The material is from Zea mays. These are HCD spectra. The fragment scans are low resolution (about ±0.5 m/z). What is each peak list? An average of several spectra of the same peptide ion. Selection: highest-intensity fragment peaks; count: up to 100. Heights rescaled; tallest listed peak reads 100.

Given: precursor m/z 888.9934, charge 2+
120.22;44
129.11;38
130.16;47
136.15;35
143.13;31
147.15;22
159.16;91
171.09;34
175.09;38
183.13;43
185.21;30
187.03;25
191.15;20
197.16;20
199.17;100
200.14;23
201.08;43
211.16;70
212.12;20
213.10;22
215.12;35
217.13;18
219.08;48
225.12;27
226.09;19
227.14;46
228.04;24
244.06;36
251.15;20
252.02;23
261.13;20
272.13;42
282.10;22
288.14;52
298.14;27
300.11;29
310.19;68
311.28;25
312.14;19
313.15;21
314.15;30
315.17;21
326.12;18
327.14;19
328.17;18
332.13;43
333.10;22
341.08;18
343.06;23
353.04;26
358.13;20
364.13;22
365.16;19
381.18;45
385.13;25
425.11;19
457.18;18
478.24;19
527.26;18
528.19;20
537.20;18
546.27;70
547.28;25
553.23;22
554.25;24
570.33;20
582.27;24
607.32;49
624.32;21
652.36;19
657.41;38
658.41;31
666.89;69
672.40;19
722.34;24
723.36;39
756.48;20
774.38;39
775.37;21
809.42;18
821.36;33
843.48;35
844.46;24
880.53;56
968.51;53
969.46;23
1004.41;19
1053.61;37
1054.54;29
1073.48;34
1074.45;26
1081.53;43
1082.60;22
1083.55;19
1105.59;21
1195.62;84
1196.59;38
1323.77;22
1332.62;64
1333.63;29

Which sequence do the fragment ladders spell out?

The precursor, m/z 888.9934 with charge state 2+, has neutral mass 1775.972 Da.

y-ion ladder, read starting at the C-terminus, from H2O plus a proton (19.018):
y1 175.09: +156.07 = R
y 607.32: +432.23 = unidentified residues
y 722.34: +115.02 = D
y 821.36: +99.02 = V
y 968.51: +147.15 = F
y 1081.53: +113.02 = L/I
y 1195.62: +114.09 = N
y 1332.62: +137.00 = H
From the last y ion up to MH+: 444.36 = unidentified residues

Take a proton (1.007) as the start and read the b series from the N-terminus:
b2 219.08: +218.07 = a gap that could be A + F, or A + M(+15.99), or C + D, or M + S
b3 332.13: +113.05 = L/I
b5 582.27: +250.14 = a gap that could be C + F, or C + M(+15.99), or H + L/I, or S + Y
b7 809.42: +227.15 = a gap that could be A + R, or K/Q + V, or L/I + N

b 332.13 plus y 1332.62 differs from the neutral mass plus two protons by 113.24 = L/I

These steps get as far as [gap 218.07]LLHNLFVD[gap 432.23]R, leaving the gaps open. L is written for L/I.

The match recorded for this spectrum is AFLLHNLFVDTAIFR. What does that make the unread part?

AF accounts for the 218.07 gap (calc. 218.106).
TAIF accounts for the 432.23 gap (calc. 432.237).
Calculated mass 1775.972 Da; observed 1775.972 Da.

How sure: 99%
Explained peaks:
120.22 → F immonium
175.09 → y1
191.15 → a2
201.08 → b2-H2O
219.08 → b2
314.15 → b3-H2O
332.13 → b3
554.25 → a5
582.27 → b5
607.32 → y5
666.89 → y11(2+)
722.34 → y6
723.36 → y12(2+)
809.42 → b7
821.36 → y7
968.51 → y8
969.46 → y8 M+1
1081.53 → y9
1082.60 → y9 M+1
1195.62 → y10
1196.59 → y10 M+1
1332.62 → y11
1333.63 → y11 M+1